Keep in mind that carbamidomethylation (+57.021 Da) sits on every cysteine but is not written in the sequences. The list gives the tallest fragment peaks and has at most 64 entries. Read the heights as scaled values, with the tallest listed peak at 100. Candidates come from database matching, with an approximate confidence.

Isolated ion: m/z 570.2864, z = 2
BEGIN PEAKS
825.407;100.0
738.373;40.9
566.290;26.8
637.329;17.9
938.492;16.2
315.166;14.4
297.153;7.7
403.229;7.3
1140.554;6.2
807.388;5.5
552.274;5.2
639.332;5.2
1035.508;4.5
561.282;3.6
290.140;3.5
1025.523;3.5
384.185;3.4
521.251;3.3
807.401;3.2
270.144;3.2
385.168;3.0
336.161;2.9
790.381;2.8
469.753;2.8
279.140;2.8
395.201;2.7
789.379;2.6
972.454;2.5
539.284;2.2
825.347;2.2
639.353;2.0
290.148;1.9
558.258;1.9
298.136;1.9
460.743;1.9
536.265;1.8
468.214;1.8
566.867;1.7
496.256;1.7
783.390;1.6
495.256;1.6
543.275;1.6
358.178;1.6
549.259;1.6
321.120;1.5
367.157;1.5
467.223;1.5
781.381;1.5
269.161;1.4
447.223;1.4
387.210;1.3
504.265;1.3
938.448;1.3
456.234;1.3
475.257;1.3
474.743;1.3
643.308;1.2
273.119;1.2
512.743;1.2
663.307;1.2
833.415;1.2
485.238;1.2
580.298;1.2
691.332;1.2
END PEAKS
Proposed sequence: NSISTAYIDR
How sure: 99%
Molecular formula: C48H78N14O18
Calculated mass: 1138.5619 Da
Precursor mass error: -3.2 ppm
Explained intensity: 73%
Bonds covered: 8 of 9
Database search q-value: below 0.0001
Protein: Glycosyl transferase family 2 (Amuc_2081, B2UPB9)
Location: 186-195
Taxon: Akkermansia muciniphila
Precursor neutral mass: 1138.558 Da
Residues the ladder does not order: D9-R10
Explained peaks: 290.148 y2, 403.229 y3, 566.290 y4, 637.329 y5, 738.373 y6, 825.407 y7, 938.492 y8, 469.753 y8²⁺, 1025.523 y9, 315.166 b3, 273.119 y2-NH3, 549.259 y4-NH3, 807.401 y7-H2O, 460.743 y8-H2O²⁺, 504.265 y9-H2O²⁺, 297.153 b3-H2O, 298.136 b3-NH3, 384.185 b4-H2O, 385.168 b4-NH3, 485.238 b5-H2O, 561.282 precursor-H2O²⁺

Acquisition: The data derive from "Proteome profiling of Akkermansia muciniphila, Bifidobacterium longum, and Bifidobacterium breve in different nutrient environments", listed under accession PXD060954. Material from Akkermansia muciniphila ATCC BAA-835 was analysed. Sample conditions: strain: ATCC BAA-835; treatment: monoculture; medium: BHI base medium; material: cell pellet; time: 24 h. Enzyme: trypsin. Spectra from timsTOF Pro.